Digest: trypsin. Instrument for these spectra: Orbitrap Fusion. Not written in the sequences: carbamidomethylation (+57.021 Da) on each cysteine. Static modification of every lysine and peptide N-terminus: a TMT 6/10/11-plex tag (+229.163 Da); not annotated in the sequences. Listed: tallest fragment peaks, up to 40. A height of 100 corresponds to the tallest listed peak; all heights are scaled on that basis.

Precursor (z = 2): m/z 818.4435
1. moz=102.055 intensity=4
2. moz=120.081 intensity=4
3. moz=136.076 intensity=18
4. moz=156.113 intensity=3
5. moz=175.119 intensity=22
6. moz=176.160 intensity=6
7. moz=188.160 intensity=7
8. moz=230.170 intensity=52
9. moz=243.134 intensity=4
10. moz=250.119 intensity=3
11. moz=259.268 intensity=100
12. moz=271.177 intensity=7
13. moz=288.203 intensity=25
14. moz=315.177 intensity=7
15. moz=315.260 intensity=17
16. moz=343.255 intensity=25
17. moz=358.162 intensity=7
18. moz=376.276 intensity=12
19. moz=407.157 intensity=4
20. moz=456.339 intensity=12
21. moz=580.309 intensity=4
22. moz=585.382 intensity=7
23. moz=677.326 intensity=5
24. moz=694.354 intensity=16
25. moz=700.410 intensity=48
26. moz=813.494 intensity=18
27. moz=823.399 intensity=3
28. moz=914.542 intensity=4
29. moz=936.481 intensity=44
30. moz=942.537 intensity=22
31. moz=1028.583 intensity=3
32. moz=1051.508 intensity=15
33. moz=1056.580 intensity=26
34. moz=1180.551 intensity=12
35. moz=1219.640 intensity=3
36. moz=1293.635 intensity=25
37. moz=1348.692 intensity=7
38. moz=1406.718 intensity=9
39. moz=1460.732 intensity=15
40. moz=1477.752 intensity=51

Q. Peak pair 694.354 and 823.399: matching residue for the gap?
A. The spacing comes out at 129.045. That corresponds to glutamate (E), residue mass 129.043.

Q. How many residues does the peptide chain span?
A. 11 residues.

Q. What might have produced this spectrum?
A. LLEDLENYELR
Estimated confidence: 99%

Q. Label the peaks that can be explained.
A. 175.119 = y1 +R; 288.203 = y2 +L; 580.309 = y4 +YE; 694.354 = y5 +N; 823.399 = y6 +E; 936.481 = y7 +L; 1051.508 = y8 +D; 1180.551 = y9 +E; 1293.635 = y10 +L; 343.255 = b1 +L; 456.339 = b2 +L; 585.382 = b3 +E; 700.410 = b4 +D; 813.494 = b5 +L; 942.537 = b6 +E; 1056.580 = b7 +N; 1219.640 = b8 +Y; 1348.692 = b9 +E; 271.177 = y2-NH3; 677.326 = y5-NH3; 315.260 = a1; 914.542 = a6; 1028.583 = a7; 243.134 = int LE; 358.162 = int LED; 407.157 = int ENY; 102.055 = imm. E; 136.076 = imm. Y; 230.170 = tag ion

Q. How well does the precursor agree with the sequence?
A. m/z (calc) = 818.4432; error = +0.4 ppm.

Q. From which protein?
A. Probable NADH-dependent butanol dehydrogenase 2 (yugK, O05240), residues 231 to 241.

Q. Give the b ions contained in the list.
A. b1, b2, b3, b4, b5, b6, b7, b8 and b9.

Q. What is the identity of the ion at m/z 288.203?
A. The ion y2 gives the peak at m/z 288.203; it corresponds to the last 2 residues (LR), charge 1+.